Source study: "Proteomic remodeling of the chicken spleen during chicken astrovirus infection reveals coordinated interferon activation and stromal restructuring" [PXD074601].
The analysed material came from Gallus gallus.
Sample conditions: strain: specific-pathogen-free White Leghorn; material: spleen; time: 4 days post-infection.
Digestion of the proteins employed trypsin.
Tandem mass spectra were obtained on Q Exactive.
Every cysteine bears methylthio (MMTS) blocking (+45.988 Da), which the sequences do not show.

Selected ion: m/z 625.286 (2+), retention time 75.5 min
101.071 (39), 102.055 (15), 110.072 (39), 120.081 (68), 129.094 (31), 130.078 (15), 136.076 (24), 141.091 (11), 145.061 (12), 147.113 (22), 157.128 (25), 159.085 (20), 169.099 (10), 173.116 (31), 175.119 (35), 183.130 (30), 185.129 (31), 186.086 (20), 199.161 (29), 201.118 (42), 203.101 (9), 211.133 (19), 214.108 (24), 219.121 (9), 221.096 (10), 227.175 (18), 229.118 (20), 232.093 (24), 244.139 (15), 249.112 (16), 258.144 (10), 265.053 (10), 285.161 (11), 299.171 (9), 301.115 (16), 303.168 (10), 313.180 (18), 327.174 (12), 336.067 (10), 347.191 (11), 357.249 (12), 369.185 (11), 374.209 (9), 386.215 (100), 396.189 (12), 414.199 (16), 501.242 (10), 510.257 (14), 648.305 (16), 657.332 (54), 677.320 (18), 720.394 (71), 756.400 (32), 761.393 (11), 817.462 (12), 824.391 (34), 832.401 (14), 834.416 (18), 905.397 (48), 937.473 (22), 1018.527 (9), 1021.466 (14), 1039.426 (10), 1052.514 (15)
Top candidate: SGSLCVGVDPNR
Confidence: 99%
PTMs: only the fixed ones; Elemental formula: C49H84N16O18S2; Monoisotopic mass: 1248.5591 Da; Share of listed intensity explained: 24%; Bond coverage: 8 of 11; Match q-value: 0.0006; Precursor neutral mass: 1248.557 Da; Residues the ladder does not order: S1-G2, G7-V8, P10-N11
Peak identities: y3+ (386.215), y6+ (657.332), y8+ (905.397), y1+ (175.119), y7+ (756.400), b3+ (232.093), b2+ (145.061), y3-NH3+ (369.185), y4+ (501.242), GSL internal (258.144)